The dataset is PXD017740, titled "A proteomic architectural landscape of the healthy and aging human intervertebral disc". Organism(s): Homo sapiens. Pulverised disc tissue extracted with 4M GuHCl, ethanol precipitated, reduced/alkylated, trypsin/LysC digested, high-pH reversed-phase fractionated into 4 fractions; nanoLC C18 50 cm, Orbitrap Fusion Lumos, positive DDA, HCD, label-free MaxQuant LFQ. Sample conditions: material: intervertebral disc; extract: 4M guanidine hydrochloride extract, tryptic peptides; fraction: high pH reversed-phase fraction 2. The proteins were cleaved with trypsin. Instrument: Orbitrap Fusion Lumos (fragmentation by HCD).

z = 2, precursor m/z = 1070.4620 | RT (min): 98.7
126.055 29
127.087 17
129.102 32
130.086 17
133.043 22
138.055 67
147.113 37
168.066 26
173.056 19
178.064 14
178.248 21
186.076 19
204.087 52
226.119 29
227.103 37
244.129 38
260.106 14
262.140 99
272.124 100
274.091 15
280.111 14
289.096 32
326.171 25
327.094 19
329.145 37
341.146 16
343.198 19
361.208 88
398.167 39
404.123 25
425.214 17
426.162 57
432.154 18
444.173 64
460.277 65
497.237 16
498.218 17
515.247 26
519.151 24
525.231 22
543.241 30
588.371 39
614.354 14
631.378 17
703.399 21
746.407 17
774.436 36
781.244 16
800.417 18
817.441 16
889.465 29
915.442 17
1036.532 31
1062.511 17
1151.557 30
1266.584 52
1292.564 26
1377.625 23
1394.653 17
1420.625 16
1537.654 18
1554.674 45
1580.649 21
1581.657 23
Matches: no confident match
Observed mass: 2138.909 Da